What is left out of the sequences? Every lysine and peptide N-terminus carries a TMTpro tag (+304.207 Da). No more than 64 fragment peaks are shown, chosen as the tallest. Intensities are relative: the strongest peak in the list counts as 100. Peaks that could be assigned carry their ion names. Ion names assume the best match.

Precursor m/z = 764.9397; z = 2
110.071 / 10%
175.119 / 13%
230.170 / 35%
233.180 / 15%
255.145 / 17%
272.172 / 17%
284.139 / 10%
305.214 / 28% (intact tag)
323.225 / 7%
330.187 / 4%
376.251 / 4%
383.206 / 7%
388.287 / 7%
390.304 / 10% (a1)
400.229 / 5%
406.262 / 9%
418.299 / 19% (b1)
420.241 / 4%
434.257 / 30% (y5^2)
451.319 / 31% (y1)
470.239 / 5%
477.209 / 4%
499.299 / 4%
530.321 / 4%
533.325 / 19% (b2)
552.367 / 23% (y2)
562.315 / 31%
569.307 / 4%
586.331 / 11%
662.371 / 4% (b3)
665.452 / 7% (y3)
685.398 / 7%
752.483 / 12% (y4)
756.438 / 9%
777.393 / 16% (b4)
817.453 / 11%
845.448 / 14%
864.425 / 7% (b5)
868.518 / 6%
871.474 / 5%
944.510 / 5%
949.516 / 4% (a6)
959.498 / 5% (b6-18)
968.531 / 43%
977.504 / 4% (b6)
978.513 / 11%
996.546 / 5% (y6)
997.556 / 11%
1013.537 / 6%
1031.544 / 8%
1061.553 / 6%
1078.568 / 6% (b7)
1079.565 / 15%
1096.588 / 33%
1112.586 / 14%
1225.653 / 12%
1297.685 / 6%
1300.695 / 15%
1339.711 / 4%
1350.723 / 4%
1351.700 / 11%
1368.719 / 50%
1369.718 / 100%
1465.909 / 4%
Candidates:
  LDEDSLTK (0.99)
Mods: only the fixed ones; Molecular formula: C54[13C]14H115N11[15N]4O23; Error: +0.5 ppm; Share of listed intensity explained: 27%; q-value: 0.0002; Source protein: Serine/threonine-protein kinase 4 (Stk4, Q9JI11); Measured neutral mass: 1527.865 Da

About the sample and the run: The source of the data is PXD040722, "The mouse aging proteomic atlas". The sample derives from Mus musculus. The digest was prepared with trypsin. Mass spectrometer: Orbitrap Fusion Lumos.